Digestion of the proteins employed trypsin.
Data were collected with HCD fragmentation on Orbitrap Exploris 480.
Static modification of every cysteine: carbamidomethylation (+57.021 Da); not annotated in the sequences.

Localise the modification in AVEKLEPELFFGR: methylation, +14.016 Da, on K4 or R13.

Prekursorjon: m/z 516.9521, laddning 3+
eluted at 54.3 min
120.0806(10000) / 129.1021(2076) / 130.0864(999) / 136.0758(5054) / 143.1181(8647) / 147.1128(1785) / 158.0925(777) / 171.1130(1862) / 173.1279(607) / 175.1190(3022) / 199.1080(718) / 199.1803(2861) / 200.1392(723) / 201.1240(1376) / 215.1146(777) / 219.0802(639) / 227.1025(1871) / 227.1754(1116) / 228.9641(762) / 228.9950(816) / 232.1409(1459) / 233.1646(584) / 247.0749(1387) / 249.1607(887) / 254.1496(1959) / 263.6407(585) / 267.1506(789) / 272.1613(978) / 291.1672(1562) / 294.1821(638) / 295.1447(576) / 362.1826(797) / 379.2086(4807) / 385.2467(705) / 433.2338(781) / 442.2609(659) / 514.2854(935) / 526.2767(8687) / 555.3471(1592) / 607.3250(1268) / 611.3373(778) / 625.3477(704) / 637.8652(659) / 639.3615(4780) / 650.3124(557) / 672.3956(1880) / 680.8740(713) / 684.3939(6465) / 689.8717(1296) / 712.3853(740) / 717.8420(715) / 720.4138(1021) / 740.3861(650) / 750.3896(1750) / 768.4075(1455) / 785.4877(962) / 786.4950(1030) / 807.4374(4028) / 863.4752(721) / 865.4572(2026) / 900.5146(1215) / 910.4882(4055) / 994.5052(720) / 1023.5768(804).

Site assignment: K4 (AVEK[+14.0157]LEPELFFGR). It is K4, and not R13, that fits y3 at 379.2086, y4 at 526.2767 and b6 at 684.3939.

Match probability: 0.85
Annotation: y1 175.1190; y2 232.1409; y3 379.2086; y4 526.2767; y4²⁺ 263.6407; y5 639.3615; y6 768.4075; y7 865.4572; y7²⁺ 433.2338; y8 994.5052; y10²⁺ 625.3477; y11²⁺ 689.8717; b2 171.1130; b4 442.2609; b5 555.3471; b6 684.3939; b8 910.4882; b9 1023.5768; y1-NH3 158.0925; y2-NH3 215.1146; y3-NH3 362.1826; y6-H2O 750.3896; y11-H2O²⁺ 680.8740; a2 143.1181; a3 272.1613; internal EP-CO 199.1080; internal EP 227.1025; internal FF-CO 267.1506; internal FF 295.1447; internal EK[+14.0157]L 385.2467; internal EK[+14.0157]LE 514.2854; imm F 120.0806